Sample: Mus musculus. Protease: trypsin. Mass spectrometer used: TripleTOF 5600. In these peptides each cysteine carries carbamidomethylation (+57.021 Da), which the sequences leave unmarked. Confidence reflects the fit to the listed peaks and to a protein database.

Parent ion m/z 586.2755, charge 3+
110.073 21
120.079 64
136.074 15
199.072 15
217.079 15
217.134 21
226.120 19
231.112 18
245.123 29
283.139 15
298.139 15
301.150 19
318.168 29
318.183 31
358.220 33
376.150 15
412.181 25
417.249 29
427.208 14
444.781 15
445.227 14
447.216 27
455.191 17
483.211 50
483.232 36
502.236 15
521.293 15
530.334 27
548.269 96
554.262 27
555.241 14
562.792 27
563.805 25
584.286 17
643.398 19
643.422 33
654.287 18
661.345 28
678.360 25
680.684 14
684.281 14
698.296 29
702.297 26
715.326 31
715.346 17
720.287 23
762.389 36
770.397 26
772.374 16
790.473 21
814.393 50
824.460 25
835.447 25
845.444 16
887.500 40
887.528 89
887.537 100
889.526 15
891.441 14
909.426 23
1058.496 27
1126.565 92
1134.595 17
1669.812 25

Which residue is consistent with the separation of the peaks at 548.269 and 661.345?
Gap: 113.076 | Match: leucine or isoleucine (L/I) | Residue mass: 113.084

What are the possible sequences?
- ESVNAAFEM(ox)TLTEGNK (very high)

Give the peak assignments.
548.269 [y5], 120.079 [imm(F)], 483.211 [b5-H2O], 814.393 [y15^2], 762.389 [y7], 318.183 [y3], 661.345 [y6], 554.262 [b6-H2O], 447.216 [y4], 702.297 [b7-NH3], 412.181 [b4-H2O], 909.426 [y8], 301.150 [y3-NH3], 217.079 [b2], 199.072 [b2-H2O], 298.139 [b3-H2O], 445.227 [int TLTE], 891.441 [y8-H2O], 555.241 [b6-NH3]

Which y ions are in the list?
y3, y4, y5, y6, y7, y8 and y15.

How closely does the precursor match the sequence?
Expected m/z 586.2735; deviation +3.5 ppm.

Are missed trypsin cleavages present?
No site was missed.